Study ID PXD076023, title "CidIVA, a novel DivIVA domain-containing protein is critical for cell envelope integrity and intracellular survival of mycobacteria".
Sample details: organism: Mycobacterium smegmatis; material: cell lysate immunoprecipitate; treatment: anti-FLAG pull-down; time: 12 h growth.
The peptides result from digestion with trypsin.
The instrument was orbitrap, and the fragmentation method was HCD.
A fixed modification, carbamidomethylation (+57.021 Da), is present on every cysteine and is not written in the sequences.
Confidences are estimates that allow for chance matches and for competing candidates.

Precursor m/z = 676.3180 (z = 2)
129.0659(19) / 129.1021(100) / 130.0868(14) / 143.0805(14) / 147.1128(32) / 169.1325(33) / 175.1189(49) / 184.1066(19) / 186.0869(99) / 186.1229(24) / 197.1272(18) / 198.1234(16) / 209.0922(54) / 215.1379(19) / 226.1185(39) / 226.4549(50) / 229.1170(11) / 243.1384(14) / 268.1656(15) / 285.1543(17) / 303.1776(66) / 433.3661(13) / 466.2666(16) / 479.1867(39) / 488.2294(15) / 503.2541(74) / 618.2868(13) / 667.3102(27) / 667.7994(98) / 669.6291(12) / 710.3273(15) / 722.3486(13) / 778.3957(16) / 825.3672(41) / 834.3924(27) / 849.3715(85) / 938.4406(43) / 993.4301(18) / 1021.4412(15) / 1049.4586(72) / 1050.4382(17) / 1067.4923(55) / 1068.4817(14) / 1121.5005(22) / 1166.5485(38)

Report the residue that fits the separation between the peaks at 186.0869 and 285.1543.
The peaks are 99.0674 apart, matching valine (V) with residue mass 99.0684.

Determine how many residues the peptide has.
Number of residues: 12.

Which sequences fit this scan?
GQVELDDEGYVK
Certainty: fairly high
Close rivals: none in contention

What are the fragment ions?
y1-H2O: 129.1021
y1-NH3: 130.0868
y1: 147.1128
b2: 186.0869
b3: 285.1543
y4: 466.2666
prec-H2O++: 667.3102
prec-NH3++: 667.7994
y6: 710.3273
y7: 825.3672
y8: 938.4406
y9-H2O: 1049.4586
y9: 1067.4923
y10: 1166.5485

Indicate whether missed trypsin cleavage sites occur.
No.

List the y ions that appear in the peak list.
y1, y4, y6, y7, y8, y9 and y10.